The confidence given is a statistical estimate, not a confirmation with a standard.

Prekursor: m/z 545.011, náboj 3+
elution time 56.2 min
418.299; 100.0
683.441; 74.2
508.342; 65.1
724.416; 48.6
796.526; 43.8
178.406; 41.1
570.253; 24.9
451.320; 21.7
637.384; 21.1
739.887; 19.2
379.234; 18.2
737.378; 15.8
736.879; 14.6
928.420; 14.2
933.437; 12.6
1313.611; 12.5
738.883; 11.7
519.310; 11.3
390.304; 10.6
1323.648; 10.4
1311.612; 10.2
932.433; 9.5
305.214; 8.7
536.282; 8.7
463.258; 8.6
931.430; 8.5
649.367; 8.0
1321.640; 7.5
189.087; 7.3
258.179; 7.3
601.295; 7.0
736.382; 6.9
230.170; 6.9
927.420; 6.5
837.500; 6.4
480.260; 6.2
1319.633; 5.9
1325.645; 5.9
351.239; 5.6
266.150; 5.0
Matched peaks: PPA internal (266.150), tag ion (305.214), PPAL internal (379.234), a1 (390.304), b1 (418.299), y1 (451.320), y2 (508.342), y3 (637.384), b4 (683.441), y4 (724.416), b5 (796.526), y5 (837.500)
Best hit: [TMTpro]-IPPALISEGK[TMTpro]
Estimated confidence: 99%
Bonds covered: 7 of 9 | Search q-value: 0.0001 | Source protein: Consortin (CNST, Q6PJW8) | Residues: 442-451 | Measured neutral mass: 1632.011 Da | Order taken from the database: P2-A4

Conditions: Source organism: Homo sapiens. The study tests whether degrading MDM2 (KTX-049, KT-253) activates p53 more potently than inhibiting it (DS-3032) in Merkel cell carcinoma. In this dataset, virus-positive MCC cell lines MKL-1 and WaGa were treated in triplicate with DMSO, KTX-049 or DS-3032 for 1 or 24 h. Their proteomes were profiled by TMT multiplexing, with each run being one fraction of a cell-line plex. Proteins were subjected to digestion with trypsin. Acquisition: HCD on Orbitrap Fusion Lumos.